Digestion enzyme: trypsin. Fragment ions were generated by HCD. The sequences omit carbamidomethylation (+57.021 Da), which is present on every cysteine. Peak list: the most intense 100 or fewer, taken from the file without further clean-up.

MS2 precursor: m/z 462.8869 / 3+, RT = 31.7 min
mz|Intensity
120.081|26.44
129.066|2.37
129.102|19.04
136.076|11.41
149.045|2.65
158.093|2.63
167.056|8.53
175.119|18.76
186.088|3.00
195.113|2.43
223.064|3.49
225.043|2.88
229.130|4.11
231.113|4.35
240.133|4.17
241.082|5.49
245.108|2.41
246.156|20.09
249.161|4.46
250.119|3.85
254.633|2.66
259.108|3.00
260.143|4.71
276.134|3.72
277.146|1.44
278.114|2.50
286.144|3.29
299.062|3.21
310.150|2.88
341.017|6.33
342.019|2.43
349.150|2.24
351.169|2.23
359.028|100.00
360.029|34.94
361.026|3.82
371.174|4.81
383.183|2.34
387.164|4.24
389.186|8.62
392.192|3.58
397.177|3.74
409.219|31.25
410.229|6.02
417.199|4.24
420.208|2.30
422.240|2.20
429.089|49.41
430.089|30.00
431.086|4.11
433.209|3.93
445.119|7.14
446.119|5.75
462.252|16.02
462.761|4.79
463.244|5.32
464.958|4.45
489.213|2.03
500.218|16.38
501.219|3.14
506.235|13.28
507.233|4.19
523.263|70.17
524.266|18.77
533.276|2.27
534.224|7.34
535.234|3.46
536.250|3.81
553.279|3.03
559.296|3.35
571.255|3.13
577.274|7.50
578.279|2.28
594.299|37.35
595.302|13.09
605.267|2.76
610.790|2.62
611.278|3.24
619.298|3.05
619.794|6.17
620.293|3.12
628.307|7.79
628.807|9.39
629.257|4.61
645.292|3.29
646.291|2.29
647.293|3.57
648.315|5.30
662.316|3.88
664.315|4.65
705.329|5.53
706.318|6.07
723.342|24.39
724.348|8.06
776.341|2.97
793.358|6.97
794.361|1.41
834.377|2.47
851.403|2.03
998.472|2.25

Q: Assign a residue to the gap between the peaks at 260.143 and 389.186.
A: Measured gap 129.043 versus residue mass 129.043: a match to glutamate (E).

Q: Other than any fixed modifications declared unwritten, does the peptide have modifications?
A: No, nothing to report.

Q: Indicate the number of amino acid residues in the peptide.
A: Residues: 11.

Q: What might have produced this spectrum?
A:
* MKEFQEANYAR: very strong, 99%

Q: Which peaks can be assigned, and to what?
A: 120.08 -> Imm-F | 136.08 -> Imm-Y | 158.09 -> y1-NH3 | 175.12 -> y1 | 186.09 -> internal AN | 229.13 -> y2-NH3 | 246.16 -> y2 | 250.12 -> internal NY-CO | 260.14 -> b2 | 276.13 -> internal FQ | 278.11 -> internal NY | 349.15 -> internal ANY | 371.17 -> b3-H2O | 389.19 -> b3 | 392.19 -> y3-NH3 | 397.18 -> b6++ | 409.22 -> y3 | 417.20 -> y7-H2O++ | 506.24 -> y4-NH3 | 523.26 -> y4 | 524.27 -> y4 isotope | 533.28 -> internal KEFQ | 534.22 -> internal EFQE | 536.25 -> b4 | 571.26 -> b9++ | 577.27 -> y5-NH3 | 578.28 -> y5-NH3 isotope | 594.30 -> y5 | 595.30 -> y5 isotope | 619.30 -> y10-H2O++ | 619.79 -> y10-NH3++ | 620.29 -> y10-NH3++ isotope | 628.31 -> y10++ | 628.81 -> y10++ isotope | 647.29 -> b5-NH3 | 664.32 -> b5 | 705.33 -> y6-H2O | 706.32 -> y6-NH3 | 723.34 -> y6 | 724.35 -> y6 isotope | 793.36 -> b6 | 794.36 -> b6 isotope | 834.38 -> y7-NH3 | 851.40 -> y7 | 998.47 -> y8

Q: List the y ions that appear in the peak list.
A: y1, y2, y3, y4, y5, y6, y7, y8 and y10.

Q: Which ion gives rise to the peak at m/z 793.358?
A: m/z: 793.358 | Ion: b6 | Description: the first 6 residues (MKEFQE), charge 1+